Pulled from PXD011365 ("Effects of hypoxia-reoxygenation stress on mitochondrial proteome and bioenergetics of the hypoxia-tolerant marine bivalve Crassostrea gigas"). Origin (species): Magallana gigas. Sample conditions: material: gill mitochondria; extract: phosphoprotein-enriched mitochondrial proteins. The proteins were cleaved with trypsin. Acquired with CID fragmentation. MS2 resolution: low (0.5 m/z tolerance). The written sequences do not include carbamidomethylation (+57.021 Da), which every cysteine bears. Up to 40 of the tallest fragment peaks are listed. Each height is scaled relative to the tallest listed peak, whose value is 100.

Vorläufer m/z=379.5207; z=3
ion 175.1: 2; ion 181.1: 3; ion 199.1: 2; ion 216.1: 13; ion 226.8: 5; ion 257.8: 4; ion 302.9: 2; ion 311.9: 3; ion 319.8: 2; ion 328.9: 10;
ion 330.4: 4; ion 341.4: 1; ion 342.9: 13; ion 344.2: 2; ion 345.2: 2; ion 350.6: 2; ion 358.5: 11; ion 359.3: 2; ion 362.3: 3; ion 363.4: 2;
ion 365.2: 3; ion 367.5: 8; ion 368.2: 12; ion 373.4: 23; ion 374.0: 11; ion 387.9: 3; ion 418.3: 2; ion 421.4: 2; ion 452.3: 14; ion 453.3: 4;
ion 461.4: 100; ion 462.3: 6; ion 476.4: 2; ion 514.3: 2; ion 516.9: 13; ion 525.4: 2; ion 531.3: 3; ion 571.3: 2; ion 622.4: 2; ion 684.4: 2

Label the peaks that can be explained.
y5²⁺: 330.4
y6²⁺: 387.9
y7²⁺: 461.4
b2: 216.1
y7-H2O²⁺: 452.3
b2-NH3: 199.1

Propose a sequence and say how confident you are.
SQFDSFHLR (0.99)